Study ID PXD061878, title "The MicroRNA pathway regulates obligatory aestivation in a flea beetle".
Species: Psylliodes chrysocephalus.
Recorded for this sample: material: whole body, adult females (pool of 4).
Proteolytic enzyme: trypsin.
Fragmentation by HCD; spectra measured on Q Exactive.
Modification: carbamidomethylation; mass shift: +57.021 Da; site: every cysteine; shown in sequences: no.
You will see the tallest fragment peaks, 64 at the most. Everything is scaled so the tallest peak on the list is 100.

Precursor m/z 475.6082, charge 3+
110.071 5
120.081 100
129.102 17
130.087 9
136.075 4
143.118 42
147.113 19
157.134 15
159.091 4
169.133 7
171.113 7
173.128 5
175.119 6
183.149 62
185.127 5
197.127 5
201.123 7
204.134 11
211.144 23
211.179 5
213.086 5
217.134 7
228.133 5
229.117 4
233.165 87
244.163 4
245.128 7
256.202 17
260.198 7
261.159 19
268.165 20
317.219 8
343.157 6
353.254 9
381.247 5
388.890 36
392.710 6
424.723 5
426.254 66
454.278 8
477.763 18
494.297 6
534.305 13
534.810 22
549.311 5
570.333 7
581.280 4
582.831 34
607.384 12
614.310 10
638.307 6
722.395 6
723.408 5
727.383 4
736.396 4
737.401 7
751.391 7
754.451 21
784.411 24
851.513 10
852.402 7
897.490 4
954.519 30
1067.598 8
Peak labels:
110.071: Imm-H
120.081: Imm-F
129.102: y1-H2O
130.087: y1-NH3
143.118: int. LG-CO
147.113: y1
171.113: int. LG
183.149: int. LP-CO
204.134: y2
211.144: int. LP
228.133: int. GLG
233.165: a2
261.159: b2
268.165: int. PLG
317.219: y3
381.247: int. LPLG
388.890: y11^3
392.710: y7^2
454.278: y4
477.763: y9^2
534.305: y10^2
582.831: y11^2
614.310: y5
727.383: y6
784.411: y7
897.490: y8
954.519: y9
1067.598: y10
Peptide call: FLPLGLGLCHLGK
Confidence: 99%
Chemical formula: C67H109N17O15S; Share of listed intensity explained: 66%; Backbone bonds with an ion: 11 of 12; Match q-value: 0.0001; Protein: 26S proteasome non-ATPase regulatory subunit 2 (PSYICH_LOCUS4281, A0A9P0CR93); Species: Psylliodes chrysocephalus; Observed mass: 1423.803 Da; Residues the ladder does not order: F1-L2